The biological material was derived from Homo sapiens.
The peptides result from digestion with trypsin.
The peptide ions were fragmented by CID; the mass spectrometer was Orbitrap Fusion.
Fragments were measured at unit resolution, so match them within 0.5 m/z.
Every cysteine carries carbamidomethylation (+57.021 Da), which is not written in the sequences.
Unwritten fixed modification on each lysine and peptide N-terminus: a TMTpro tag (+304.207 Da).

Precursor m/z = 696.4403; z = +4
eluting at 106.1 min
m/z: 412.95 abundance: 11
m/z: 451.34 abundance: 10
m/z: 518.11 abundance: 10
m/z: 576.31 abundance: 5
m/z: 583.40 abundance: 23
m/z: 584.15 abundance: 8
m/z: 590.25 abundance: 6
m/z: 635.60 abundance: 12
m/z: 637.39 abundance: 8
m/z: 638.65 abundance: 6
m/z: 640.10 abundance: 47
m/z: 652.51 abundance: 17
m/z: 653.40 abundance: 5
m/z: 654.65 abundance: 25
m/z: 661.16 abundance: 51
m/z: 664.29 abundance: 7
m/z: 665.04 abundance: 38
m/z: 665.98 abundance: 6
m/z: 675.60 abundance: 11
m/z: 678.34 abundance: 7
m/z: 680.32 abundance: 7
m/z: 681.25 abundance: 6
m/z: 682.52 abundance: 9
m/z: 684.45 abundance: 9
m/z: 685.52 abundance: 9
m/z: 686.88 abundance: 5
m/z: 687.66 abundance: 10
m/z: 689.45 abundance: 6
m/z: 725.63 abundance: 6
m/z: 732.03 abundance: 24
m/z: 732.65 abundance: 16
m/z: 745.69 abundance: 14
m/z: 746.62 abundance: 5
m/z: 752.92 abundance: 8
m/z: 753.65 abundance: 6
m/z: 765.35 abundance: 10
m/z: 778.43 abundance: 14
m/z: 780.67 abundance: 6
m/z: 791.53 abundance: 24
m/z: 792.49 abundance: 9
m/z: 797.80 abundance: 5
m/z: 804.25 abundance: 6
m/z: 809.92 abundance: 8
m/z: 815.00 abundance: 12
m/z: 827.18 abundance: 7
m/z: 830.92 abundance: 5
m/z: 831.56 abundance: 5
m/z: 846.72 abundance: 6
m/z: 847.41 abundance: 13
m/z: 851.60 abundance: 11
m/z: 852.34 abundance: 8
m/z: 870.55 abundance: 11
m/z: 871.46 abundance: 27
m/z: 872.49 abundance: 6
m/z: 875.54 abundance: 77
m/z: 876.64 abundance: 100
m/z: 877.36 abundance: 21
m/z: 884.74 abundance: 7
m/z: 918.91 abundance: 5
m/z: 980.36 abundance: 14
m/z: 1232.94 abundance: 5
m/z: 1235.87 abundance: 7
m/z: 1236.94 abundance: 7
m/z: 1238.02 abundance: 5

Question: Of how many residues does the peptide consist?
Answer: The peptide is 14 residues long.

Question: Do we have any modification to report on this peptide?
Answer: No, there is none to report.

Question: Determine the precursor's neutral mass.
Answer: (m/z − 1.00728) × 4 = 2781.732 Da.

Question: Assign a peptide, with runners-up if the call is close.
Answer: SKPLMLIAPKPQDK
Confidence in the match: almost certain

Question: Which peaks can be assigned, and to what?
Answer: b2^2 412.95, y1 451.34, b4^2 518.11, b5^2 583.40, b6^2 640.10, y6^2 661.16, b10^3 665.04, b7-H2O^2 or y7-H2O^2 687.66, b8^2 732.03, y8^2 752.92, b13^3 778.43, b9^2 780.67, y4 791.53, y4 M+1 792.49, y9^2 809.92, y12^2 980.36

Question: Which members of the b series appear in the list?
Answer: b2, b4, b5, b6, b8, b9, b10 and b13.

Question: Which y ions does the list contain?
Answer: y1, y4, y6, y8, y9 and y12.